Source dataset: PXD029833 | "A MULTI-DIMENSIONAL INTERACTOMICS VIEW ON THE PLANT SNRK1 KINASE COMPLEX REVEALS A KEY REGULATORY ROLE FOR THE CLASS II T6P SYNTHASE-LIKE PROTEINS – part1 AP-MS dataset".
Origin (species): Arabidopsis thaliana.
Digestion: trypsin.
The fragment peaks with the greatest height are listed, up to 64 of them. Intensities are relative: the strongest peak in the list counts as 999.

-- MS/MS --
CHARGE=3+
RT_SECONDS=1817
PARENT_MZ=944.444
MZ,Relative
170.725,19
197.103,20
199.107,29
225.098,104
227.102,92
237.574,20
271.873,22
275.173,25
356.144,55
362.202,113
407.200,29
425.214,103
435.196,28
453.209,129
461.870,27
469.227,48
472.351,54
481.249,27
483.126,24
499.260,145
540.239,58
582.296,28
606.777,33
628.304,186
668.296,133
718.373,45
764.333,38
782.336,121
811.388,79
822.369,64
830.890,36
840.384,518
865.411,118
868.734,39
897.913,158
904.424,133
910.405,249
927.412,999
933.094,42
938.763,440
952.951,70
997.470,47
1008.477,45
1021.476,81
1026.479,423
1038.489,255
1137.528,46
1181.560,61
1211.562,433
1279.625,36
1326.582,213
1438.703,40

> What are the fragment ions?
275.173 y3 | 362.202 y4 | 499.260 y5 | 628.304 y6 | 840.384 y8 | 927.412 y9 | 1026.479 y10 | 1211.562 y12 | 1438.703 y14 | 453.209 b4 | 540.239 b5 | 668.296 b6 | 782.336 b7 | 910.405 b8 | 1038.489 b9 | 952.951 b17++ | 481.249 y5-H2O | 822.369 y8-H2O | 1008.477 y10-H2O | 1137.528 y11-NH3 | 1181.560 y22-NH3++ | 435.196 b4-H2O | 764.333 b7-H2O | 1021.476 b9-NH3 | 830.890 b15-NH3++ | 425.214 a4 | 938.763 precursor-NH3+++ | 197.103 internal-SH-CO | 199.107 internal-PE-CO | 225.098 internal-SH | 227.102 internal-PE | 356.144 internal-PEE | 469.227 internal-PEEL

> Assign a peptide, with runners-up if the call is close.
{"LDSHSQNQKPEELNGQVSPDEHSGAK": "firm"}

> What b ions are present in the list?
b4, b5, b6, b7, b8, b9 and b17.